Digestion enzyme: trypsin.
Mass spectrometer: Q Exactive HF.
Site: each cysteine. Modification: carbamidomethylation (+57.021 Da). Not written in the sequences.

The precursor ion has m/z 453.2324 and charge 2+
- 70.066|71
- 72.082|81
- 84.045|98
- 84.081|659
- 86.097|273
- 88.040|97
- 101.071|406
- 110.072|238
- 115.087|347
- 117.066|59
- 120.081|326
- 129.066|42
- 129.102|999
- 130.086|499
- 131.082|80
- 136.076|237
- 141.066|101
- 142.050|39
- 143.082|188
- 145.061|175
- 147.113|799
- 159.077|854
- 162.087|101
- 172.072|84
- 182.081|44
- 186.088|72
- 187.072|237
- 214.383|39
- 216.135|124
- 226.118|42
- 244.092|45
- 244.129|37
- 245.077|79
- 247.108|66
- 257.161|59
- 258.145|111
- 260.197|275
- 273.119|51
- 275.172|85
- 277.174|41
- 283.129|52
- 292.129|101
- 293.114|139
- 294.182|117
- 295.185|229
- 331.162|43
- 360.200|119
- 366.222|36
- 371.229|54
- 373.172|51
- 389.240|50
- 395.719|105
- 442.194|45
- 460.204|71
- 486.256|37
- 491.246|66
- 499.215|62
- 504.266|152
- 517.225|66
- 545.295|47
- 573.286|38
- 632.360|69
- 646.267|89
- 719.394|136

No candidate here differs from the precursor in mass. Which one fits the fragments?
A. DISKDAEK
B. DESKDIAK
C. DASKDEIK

Choice C (DASKDEIK).

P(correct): 99%
Fragment assignments: imm. E-H2O = 84.045 | imm. K-NH3 = 84.081 | imm. L/I = 86.097 | a1 = 88.040 | y1-H2O = 129.102 | y1-NH3 = 130.086 | y1 = 147.113 | a2 = 159.077 | b2 = 187.072 | y2 = 260.197 | SKD internal = 331.162 | y6^2+ = 360.200 | y3-H2O = 371.229 | KDE internal = 373.172 | y3 = 389.240 | y7^2+ = 395.719 | SKDE internal = 460.204 | y4-H2O = 486.256 | b5-H2O = 499.215 | y4 = 504.266 | b5 = 517.225 | y5 = 632.360 | b6 = 646.267 | y6 = 719.394